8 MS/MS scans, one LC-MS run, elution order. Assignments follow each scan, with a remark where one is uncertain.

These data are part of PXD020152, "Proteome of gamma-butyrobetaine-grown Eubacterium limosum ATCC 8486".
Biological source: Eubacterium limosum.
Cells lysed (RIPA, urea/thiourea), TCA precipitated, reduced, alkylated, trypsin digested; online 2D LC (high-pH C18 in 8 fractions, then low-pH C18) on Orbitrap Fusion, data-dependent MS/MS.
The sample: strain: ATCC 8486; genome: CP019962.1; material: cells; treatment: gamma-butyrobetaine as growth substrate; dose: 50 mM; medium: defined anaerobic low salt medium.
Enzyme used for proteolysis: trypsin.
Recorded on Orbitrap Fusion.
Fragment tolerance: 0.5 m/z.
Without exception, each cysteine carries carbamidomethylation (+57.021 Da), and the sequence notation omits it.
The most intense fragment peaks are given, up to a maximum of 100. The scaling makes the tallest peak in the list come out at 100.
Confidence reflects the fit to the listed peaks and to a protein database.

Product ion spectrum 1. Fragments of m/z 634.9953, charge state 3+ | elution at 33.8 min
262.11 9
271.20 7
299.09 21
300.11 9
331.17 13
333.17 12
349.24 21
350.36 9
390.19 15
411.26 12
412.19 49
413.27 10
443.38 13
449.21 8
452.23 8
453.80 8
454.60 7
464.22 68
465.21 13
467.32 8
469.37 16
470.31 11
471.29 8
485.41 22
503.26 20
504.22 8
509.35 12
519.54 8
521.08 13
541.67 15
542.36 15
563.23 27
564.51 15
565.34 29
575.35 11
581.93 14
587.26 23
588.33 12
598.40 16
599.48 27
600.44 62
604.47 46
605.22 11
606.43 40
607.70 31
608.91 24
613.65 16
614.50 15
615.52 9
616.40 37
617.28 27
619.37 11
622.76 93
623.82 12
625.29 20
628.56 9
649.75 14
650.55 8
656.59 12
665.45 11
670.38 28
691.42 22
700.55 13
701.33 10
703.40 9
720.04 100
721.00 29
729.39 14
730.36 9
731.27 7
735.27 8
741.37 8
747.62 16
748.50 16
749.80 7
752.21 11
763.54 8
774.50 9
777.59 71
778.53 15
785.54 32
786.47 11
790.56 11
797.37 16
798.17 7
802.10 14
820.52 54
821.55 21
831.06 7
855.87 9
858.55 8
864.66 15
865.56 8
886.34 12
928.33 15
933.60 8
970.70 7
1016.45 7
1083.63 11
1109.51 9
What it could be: {"KMAPVLEEALEQVDSSR picked at isotope +1": "99%"}
Modified residues: none
Elemental formula: C80H136N22O29S
Monoisotopic mass: 1900.9564 Da
Precursor neutral mass: 1901.964 Da (M+1 peak)
Marked peaks: 262.11 -> y2 | 331.17 -> b3 or y3-18 | 349.24 -> y3 | 464.22 -> y4 | 465.21 -> y4 isotope | 467.32 -> y8^2+ | 485.41 -> b9^2+ | 509.35 -> b5-18 | 563.23 -> y5 | 606.43 -> b11^2+ | 670.38 -> b12^2+ | 691.42 -> y6 | 720.04 -> b13^2+ | 777.59 -> b14^2+ | 820.52 -> y7 | 821.55 -> y7 isotope | 864.66 -> b16^2+ | 933.60 -> y8

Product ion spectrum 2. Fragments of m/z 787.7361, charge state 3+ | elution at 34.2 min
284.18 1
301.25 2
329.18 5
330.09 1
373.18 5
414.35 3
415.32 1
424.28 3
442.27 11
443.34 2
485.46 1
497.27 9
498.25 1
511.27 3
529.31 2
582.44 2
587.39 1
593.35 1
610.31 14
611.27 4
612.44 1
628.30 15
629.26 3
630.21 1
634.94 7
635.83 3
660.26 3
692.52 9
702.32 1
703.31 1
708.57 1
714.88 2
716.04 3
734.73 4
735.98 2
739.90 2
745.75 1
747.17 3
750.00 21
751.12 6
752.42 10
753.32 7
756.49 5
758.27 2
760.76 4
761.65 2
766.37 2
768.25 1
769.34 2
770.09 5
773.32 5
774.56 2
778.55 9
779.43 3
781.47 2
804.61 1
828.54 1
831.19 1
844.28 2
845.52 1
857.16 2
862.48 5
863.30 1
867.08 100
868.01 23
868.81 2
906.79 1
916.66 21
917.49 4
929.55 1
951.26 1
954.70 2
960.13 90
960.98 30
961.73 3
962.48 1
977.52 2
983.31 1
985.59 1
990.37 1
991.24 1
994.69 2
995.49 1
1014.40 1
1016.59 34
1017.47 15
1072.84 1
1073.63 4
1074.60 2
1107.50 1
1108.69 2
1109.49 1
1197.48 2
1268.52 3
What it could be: {"GSALISVYADDPDLLKDVDPEK picked at isotope +1": "99%"}
Modified residues: none
Elemental formula: C104H166N24O38
Monoisotopic mass: 2359.1795 Da
Precursor neutral mass: 2360.186 Da (M+1 peak)
Marked peaks: 329.18 -> b4 | 373.18 -> y3 | 424.28 -> b5-18 | 442.27 -> b5 | 443.34 -> b5 isotope | 511.27 -> b6-18 | 529.31 -> b6 | 610.31 -> b7-18 | 611.27 -> b7-18 isotope | 628.30 -> b7 | 629.26 -> b7 isotope | 634.94 -> y11^2+ | 692.52 -> y12^2+ | 750.00 -> y13^2+ | 773.32 -> b8-18 | 862.48 -> b9 | 863.30 -> b9 isotope | 867.08 -> y15^2+ | 916.66 -> y16^2+ | 960.13 -> y17^2+ | 994.69 -> b19^2+ | 1016.59 -> y18^2+

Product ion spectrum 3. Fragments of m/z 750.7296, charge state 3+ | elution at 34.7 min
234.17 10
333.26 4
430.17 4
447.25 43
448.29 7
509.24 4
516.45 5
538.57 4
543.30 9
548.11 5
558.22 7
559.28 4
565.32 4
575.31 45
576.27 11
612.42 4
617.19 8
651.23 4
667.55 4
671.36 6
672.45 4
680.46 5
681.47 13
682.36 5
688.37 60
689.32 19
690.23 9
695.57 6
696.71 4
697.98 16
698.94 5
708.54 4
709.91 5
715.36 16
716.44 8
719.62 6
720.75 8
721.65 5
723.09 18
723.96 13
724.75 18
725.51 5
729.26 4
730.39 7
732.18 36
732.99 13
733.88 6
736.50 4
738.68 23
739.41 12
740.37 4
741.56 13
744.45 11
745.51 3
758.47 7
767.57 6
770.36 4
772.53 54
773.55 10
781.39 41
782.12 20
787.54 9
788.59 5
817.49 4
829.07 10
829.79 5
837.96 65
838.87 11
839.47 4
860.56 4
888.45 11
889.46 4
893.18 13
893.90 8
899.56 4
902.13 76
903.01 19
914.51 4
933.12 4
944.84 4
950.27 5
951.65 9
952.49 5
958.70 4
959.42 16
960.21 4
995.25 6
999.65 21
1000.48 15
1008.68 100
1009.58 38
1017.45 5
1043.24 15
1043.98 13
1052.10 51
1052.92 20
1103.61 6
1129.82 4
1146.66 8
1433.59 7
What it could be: {"KALGDFIDATAEETVLQNVSK picked at isotope +1": "99%"}
Modified residues: none
Elemental formula: C98H161N25O35
Monoisotopic mass: 2248.1587 Da
Precursor neutral mass: 2249.167 Da (M+1 peak)
Marked peaks: 234.17 -> y2 | 333.26 -> y3 | 430.17 -> y4-17 | 447.25 -> y4 | 448.29 -> y4 isotope | 543.30 -> b11-18^2+ | 575.31 -> y5 | 576.27 -> y5 isotope | 671.36 -> y6-17 | 681.47 -> b13^2+ | 688.37 -> y6 | 689.32 -> y6 isotope | 695.57 -> y13^2+ | 723.09 -> b14-18^2+ | 732.18 -> b14^2+ | 772.53 -> b15-18^2+ | 781.39 -> b15^2+ | 787.54 -> y7 | 788.59 -> y7 isotope | 829.07 -> b16-18^2+ | 837.96 -> b16^2+ | 860.56 -> b8 | 888.45 -> y8 | 889.46 -> y8 isotope | 893.18 -> b17-18^2+ | 902.13 -> b17^2+ | 914.51 -> b9-17 | 959.42 -> b18^2+ | 999.65 -> b19-18^2+ or y9-18 | 1008.68 -> b19^2+ | 1017.45 -> y9 | 1043.24 -> b20-18^2+ | 1052.10 -> b20^2+ | 1103.61 -> b11 | 1146.66 -> y10

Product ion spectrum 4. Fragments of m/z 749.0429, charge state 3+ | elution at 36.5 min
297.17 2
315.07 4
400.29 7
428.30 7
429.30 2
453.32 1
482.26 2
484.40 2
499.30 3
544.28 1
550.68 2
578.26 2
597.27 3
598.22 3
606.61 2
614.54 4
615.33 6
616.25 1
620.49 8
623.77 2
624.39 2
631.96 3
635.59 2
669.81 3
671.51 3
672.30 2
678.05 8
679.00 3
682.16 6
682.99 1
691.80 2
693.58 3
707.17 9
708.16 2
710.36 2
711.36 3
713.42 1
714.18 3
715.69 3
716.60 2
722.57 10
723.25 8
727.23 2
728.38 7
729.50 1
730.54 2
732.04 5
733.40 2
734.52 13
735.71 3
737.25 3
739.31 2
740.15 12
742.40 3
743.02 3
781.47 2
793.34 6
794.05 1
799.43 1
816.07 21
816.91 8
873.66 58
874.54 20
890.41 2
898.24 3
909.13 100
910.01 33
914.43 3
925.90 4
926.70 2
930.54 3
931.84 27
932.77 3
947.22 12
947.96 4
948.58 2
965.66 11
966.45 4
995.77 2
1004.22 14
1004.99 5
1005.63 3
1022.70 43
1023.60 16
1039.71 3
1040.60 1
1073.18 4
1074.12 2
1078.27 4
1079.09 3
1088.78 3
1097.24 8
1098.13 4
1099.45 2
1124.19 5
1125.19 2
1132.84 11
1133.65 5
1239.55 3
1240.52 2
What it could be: {"VTNIADYLDPDFTLEDFKK picked at isotope +1": "99%"}
Modified residues: none
Elemental formula: C103H154N22O34
Monoisotopic mass: 2243.0998 Da
Precursor neutral mass: 2244.107 Da (M+1 peak)
Marked peaks: 315.07 -> b3 | 428.30 -> b4 | 429.30 -> b4 isotope | 482.26 -> b5-17 | 499.30 -> b5 | 597.27 -> b6-17 | 620.49 -> y10^2+ | 678.05 -> y11^2+ | 734.52 -> y12^2+ | 816.07 -> y13^2+ | 873.66 -> y14^2+ | 909.13 -> y15^2+ | 965.66 -> y16^2+ | 1005.63 -> b9 | 1022.70 -> y17^2+ | 1073.18 -> y18^2+ | 1239.55 -> y10 | 1240.52 -> y10 isotope

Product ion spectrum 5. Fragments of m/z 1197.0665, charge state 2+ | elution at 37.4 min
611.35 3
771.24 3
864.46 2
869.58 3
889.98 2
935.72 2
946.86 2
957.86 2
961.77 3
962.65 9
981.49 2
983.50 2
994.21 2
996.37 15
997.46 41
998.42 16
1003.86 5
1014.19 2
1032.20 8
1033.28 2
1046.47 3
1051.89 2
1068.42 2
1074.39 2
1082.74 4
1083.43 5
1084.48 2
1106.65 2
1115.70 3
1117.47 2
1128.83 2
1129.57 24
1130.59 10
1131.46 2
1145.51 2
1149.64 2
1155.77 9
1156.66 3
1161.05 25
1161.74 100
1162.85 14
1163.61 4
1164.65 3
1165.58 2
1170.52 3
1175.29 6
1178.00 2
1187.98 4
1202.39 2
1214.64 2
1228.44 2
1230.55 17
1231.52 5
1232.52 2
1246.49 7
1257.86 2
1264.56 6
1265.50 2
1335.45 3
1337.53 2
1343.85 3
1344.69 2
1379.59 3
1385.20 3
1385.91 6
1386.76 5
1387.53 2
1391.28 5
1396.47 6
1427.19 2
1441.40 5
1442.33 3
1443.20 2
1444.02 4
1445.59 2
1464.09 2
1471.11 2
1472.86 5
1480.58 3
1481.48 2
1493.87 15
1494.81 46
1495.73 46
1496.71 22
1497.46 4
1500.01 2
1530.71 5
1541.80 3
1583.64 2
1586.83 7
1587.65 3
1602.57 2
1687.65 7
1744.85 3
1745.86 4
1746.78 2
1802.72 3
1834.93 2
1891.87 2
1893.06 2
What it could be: {"LDTGN(deam)GFTGGEITPYYDSLLMK": "80%", "something else": "20%"}
Precursor neutral mass: 2392.118 Da
Marked peaks: 869.58 -> y7 | 1129.57 -> y9 | 1130.59 -> y9 isotope | 1230.55 -> y10 | 1231.52 -> y10 isotope | 1246.49 -> b13-18 | 1264.56 -> b13 | 1265.50 -> b13 isotope | 1586.83 -> y14 | 1587.65 -> y14 isotope | 1802.72 -> b17 | 1891.87 -> y17 | 1893.06 -> y17 isotope

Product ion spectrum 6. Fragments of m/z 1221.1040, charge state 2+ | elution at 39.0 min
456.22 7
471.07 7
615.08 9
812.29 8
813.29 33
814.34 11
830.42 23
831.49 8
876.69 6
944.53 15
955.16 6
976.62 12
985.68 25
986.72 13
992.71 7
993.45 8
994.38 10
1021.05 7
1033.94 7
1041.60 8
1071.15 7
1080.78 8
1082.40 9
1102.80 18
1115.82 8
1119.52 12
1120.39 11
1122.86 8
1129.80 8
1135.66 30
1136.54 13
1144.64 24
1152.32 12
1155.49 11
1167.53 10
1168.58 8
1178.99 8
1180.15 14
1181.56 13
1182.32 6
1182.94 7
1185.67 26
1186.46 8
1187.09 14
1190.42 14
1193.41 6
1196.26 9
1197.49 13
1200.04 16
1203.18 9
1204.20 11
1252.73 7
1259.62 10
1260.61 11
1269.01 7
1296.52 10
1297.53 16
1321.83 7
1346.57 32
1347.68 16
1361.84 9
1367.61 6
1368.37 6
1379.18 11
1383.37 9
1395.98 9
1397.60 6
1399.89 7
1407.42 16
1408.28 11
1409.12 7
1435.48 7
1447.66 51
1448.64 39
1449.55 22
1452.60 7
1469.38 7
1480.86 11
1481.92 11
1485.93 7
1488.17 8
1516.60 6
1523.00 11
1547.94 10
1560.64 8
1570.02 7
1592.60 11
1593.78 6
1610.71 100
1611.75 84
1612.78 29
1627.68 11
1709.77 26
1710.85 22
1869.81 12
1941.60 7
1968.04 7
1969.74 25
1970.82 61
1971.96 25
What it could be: {"GIEGNPYVYTSDSLMELDVLPK picked at isotope +1": "99%"}
Modified residues: none
Elemental formula: C109H170N24O37S
Monoisotopic mass: 2439.1879 Da
Precursor neutral mass: 2440.193 Da (M+1 peak)
Marked peaks: 456.22 -> y4 | 471.07 -> b5 | 812.29 -> b8-18 | 813.29 -> y7 | 814.34 -> y7 isotope | 830.42 -> b8 | 831.49 -> b8 isotope | 944.53 -> y8 | 985.68 -> y17^2+ | 993.45 -> b9 | 1071.15 -> y19^2+ | 1135.66 -> y20^2+ | 1144.64 -> y10 | 1181.56 -> b11 | 1259.62 -> y11 | 1296.52 -> b12 | 1346.57 -> y12 | 1347.68 -> y12 isotope | 1383.37 -> b13 | 1447.66 -> y13 | 1448.64 -> y13 isotope | 1610.71 -> y14 | 1611.75 -> y14 isotope | 1627.68 -> b15 | 1709.77 -> y15 | 1710.85 -> y15 isotope | 1869.81 -> b17 | 1969.74 -> y17

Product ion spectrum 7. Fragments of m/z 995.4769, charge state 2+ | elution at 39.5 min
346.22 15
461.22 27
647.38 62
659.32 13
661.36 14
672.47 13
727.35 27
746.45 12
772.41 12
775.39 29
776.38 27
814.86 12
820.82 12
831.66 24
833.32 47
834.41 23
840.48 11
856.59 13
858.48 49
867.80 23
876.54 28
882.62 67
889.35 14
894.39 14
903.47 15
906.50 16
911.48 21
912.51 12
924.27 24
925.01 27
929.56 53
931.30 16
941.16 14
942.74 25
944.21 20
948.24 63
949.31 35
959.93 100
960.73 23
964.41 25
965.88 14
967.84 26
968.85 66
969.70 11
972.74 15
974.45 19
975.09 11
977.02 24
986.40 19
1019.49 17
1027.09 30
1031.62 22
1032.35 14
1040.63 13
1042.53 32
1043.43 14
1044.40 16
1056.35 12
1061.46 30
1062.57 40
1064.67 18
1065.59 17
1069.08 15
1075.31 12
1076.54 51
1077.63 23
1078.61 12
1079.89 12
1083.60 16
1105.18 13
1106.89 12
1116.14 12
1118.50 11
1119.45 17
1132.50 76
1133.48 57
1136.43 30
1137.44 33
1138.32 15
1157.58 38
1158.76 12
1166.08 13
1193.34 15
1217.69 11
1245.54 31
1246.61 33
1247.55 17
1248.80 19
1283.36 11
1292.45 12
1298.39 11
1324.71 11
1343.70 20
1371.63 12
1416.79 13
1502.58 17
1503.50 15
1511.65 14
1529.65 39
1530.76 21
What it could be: {"MAVGESGLIALDWWN(deam)GNR": "90%", "MAVGESGLIALDWWNGN(deam)R": "10%"}
Modified residues: deamidation on N15
Elemental formula: C88H132N24O27S
Monoisotopic mass: 1988.9414 Da
Protein: Ribulokinase (araB, A0AAC9QUT7)
Organism: Eubacterium limosum
Precursor neutral mass: 1988.939 Da
Marked peaks (top candidate): 346.22 -> y3 | 461.22 -> y4 | 647.38 -> y5 | 727.35 -> b8-18 | 833.32 -> y6 | 834.41 -> y6 isotope | 840.48 -> b9-18 | 858.48 -> b9 | 894.39 -> y16^2+ | 911.48 -> b10-18 | 912.51 -> b10-18 isotope | 929.56 -> b10 | 948.24 -> y7 | 949.31 -> y7 isotope | 986.40 -> p-18^2+ | 1042.53 -> b11 | 1044.40 -> y8-17 | 1061.46 -> y8 | 1132.50 -> y9 | 1133.48 -> y9 isotope | 1157.58 -> b12 | 1158.76 -> b12 isotope | 1245.54 -> y10 | 1343.70 -> b13 | 1502.58 -> y13 | 1503.50 -> y13 isotope | 1511.65 -> b14-18 | 1529.65 -> b14 | 1530.76 -> b14 isotope

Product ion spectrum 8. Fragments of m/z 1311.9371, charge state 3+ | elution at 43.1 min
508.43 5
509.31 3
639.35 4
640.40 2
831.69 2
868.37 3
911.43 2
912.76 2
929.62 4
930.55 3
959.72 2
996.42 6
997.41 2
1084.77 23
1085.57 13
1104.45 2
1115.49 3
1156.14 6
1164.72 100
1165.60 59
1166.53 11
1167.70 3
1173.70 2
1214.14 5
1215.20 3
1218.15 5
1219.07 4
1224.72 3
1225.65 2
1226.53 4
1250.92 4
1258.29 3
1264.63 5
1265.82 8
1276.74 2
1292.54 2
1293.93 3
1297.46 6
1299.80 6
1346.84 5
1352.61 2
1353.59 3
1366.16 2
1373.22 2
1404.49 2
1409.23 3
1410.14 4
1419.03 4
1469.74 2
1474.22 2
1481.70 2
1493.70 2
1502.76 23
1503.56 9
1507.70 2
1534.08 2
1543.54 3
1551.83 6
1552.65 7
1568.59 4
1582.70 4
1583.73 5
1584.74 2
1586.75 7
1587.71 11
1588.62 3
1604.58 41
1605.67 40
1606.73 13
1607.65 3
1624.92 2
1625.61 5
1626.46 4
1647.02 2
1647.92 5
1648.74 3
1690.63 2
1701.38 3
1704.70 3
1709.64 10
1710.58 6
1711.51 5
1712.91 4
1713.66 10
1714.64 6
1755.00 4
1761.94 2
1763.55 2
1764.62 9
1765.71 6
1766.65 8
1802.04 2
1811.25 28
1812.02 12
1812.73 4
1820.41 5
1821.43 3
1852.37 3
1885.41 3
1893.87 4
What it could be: {"TQPSTPAFVGESDSTVCPDELMTEQDIEEVMTIFK picked at isotope +2": "80%", "TQPSTPAFVGESDSTVCPDELMTEQ(deam)DIEEVMTIFK picked at isotope +1": "15%"}
Protein: Pyrroline-5-carboxylate reductase (proC, A0AAC9QVC7)
Organism: Eubacterium limosum
Precursor neutral mass: 3932.789 Da (M+2 peak)
Marked peaks (top candidate): 639.35 -> y5 | 640.40 -> y5 isotope | 911.43 -> b9-18 | 996.42 -> y8 | 997.41 -> y8 isotope | 1084.77 -> y18^2+ | 1115.49 -> b11 | 1164.72 -> y19^2+ | 1214.14 -> y20^2+ | 1264.63 -> y21^2+ | 1352.61 -> y11 | 1404.49 -> b14 | 1409.23 -> y24^2+ | 1481.70 -> y12 | 1551.83 -> y27^2+ | 1582.70 -> y13 | 1587.71 -> b16-17 | 1604.58 -> b16 | 1605.67 -> b16 isotope | 1709.64 -> y30^2+ | 1713.66 -> y14 | 1714.64 -> y14 isotope | 1764.62 -> b17 | 1765.71 -> b17 isotope | 1811.25 -> b33-18^2+ or b33-17^2+